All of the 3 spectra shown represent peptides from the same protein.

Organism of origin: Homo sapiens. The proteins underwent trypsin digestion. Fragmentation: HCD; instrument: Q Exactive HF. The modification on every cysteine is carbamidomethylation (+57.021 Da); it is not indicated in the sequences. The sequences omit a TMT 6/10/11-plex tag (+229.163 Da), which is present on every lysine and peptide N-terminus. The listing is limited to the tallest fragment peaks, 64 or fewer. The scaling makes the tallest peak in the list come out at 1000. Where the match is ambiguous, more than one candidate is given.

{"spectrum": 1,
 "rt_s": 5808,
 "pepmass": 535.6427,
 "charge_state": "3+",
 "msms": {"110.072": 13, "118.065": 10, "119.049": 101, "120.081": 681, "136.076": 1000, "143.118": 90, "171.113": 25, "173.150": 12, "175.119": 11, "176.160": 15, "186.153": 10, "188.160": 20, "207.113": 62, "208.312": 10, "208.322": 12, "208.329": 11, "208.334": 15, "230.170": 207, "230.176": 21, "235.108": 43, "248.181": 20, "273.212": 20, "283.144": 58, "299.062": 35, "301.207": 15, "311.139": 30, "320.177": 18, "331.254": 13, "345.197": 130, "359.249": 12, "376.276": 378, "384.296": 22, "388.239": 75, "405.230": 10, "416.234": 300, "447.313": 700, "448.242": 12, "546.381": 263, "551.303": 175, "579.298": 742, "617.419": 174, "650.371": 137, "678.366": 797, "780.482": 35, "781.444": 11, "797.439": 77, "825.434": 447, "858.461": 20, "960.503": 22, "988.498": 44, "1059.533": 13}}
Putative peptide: DAYVFYAVAK
Certainty: 99%
Interpreted peaks: 120.081 = imm. F | 136.076 = imm. Y | 143.118 = int AV-CO | 171.113 = int AV | 207.113 = int AY-CO | 230.170 = cleaved tag | 235.108 = int AY | 283.144 = int FY-CO | 311.139 = int FY | 345.197 = b1 | 359.249 = y1-NH3 | 376.276 = y1 | 388.239 = a2 | 416.234 = b2 | 447.313 = y2 | 546.381 = y3 | 551.303 = a3 | 579.298 = b3 | 617.419 = y4 | 650.371 = a4 | 678.366 = b4 | 780.482 = y5 | 797.439 = a5 | 825.434 = b5 | 960.503 = a6 | 988.498 = b6 | 1059.533 = b7

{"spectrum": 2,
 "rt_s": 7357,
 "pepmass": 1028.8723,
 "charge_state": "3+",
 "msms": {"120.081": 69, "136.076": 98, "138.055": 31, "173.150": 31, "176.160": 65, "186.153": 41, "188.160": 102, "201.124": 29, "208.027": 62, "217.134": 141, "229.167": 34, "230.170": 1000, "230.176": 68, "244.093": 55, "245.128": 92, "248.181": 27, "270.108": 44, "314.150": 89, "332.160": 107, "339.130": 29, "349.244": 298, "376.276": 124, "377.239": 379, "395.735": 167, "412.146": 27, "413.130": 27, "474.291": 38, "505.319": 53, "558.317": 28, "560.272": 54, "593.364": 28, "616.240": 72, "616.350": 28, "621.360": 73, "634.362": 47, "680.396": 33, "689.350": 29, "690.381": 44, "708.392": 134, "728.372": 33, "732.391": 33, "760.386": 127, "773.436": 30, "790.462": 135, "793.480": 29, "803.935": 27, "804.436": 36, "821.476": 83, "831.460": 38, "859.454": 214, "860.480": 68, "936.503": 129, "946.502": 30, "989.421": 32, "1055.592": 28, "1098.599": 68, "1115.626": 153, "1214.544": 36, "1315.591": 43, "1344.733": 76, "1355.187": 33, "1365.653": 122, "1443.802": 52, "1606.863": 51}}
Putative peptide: FPFSIDQEGDIYVTQPLDREEK
Certainty: 99%
Interpreted peaks: 120.081 = imm. F | 136.076 = imm. Y | 201.124 = int SI | 217.134 = int PF-CO | 230.170 = cleaved tag | 244.093 = int DQ | 245.128 = int PF | 314.150 = int PFS-H2O | 332.160 = int PFS | 349.244 = a1 | 376.276 = y1 | 377.239 = b1 | 395.735 = y4++ | 474.291 = b2 | 505.319 = y2 | 558.317 = y7++ | 560.272 = int PFSID | 593.364 = a3 | 616.350 = y3-H2O | 621.360 = b3 | 634.362 = y3 | 680.396 = a4 | 690.381 = b4-H2O | 708.392 = b4 | 773.436 = y4-NH3 | 790.462 = y4 | 793.480 = a5 | 803.935 = y11++ | 804.436 = y11++ isotope | 821.476 = b5 | 860.480 = y12++ | 936.503 = b6 | 946.502 = y14++ | 1098.599 = y7-NH3 | 1115.626 = y7 | 1344.733 = y9 | 1365.653 = b10 | 1443.802 = y10 | 1606.863 = y11
Likely co-fragmented peptide: MGPSSAVPGDSMQLAITGGNEEGFFTTR [z=3] - 689.350 = b5 | 728.372 = y6 | 760.386 = b6 | 859.454 = b7 | 1214.544 = y11 | 1315.591 = y12

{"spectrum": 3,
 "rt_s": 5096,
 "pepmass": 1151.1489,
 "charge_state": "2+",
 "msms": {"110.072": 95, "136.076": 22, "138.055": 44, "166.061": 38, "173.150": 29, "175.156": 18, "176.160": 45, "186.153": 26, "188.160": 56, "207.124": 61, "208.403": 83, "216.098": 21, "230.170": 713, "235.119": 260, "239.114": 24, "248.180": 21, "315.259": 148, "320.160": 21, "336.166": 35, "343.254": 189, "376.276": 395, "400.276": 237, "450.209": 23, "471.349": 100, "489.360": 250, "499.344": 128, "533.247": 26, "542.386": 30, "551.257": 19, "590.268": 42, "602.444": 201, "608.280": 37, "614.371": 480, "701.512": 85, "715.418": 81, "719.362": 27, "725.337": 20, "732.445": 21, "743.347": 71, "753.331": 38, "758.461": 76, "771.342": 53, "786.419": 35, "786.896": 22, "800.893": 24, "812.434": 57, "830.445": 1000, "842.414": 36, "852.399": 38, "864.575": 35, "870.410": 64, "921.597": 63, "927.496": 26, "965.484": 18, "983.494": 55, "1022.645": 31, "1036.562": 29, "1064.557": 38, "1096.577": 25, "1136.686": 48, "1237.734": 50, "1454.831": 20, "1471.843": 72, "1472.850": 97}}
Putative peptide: LGVDTDPHTNTGYVIIK
Certainty: 99%
Interpreted peaks: 110.072 = imm. H | 136.076 = imm. Y | 207.124 = int PH-CO | 216.098 = int TN | 230.170 = cleaved tag | 235.119 = int PH | 239.114 = int HT | 315.259 = a1 | 320.160 = int GYV | 336.166 = int PHT | 343.254 = b1 | 376.276 = y1 | 400.276 = b2 | 450.209 = int PHTN | 471.349 = a3 | 489.360 = y2 | 499.344 = b3 | 551.257 = int PHTNT | 602.444 = y3 | 608.280 = int PHTNTG | 614.371 = b4 | 701.512 = y4 | 715.418 = b5 | 719.362 = b12++ | 800.893 = b13++ | 812.434 = b6-H2O | 830.445 = b6 | 864.575 = y5 | 921.597 = y6 | 927.496 = b7 | 1022.645 = y7 | 1036.562 = a8 | 1064.557 = b8 | 1136.686 = y8 | 1237.734 = y9 | 1454.831 = y11-NH3 | 1471.843 = y11 | 1472.850 = y11 isotope

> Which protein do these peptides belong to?
Cadherin-17 (CDH17, Q12864).

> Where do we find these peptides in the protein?
FPFSIDQEGDIYVTQPLDREEK (282-303), DAYVFYAVAK (304-313), LGVDTDPHTNTGYVIIK (500-516).

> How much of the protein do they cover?
Residue count: 49 covered of 832 total (6%).